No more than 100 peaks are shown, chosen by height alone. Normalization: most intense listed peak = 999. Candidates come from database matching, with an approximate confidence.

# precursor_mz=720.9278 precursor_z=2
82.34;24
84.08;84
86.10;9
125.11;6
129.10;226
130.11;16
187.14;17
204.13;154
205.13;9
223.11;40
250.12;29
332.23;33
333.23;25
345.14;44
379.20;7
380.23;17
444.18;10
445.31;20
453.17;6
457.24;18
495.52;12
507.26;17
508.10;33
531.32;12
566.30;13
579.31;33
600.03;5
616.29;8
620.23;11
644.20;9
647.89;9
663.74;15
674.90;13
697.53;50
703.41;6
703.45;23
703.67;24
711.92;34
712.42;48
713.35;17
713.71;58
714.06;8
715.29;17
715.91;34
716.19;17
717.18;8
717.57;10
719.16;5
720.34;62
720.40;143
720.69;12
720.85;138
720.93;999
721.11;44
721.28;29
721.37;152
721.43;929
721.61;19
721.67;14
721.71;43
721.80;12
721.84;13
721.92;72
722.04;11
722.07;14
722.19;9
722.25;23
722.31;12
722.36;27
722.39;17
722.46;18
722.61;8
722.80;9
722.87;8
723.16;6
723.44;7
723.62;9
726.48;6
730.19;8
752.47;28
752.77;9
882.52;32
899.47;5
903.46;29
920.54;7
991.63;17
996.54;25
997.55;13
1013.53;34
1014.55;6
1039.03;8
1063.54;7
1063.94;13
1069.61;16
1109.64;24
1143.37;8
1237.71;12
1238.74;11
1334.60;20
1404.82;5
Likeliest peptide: RLQQLIEDLKGK (confidence 90%)
PTMs: none
Chemical formula: C63H113N19O19
Monoisotopic mass: 1439.8460 Da
Explained intensity: 38%
Bond coverage: 4 of 11
Protein match: Acrosin (ACR, F6ZRT9)
Species: Equus caballus
Neutral mass: 1439.841 Da
Residues whose order the peaks leave open: R1-I6, E7-D8, G11-K12
Peak labels:
84.08 immonium K-NH3
86.10 immonium L/I
129.10 y1-H2O
130.11 y1-H2O isotope
204.13 y2
332.23 y3
445.31 y4
711.92 precursor-H2O++
712.42 precursor-NH3++
720.93 precursor++
752.47 b6
996.54 b8
997.55 b8 isotope
1109.64 b9
1237.71 b10

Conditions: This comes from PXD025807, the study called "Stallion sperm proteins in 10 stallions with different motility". Sample source (organism): Equus caballus. Conditions of this sample: material: spermatozoa; method: reversed-phase UHPLC, positive ESI, Q-TOF, auto MS/MS, label-free. The enzyme used for digestion was trypsin. Frag. method: CID.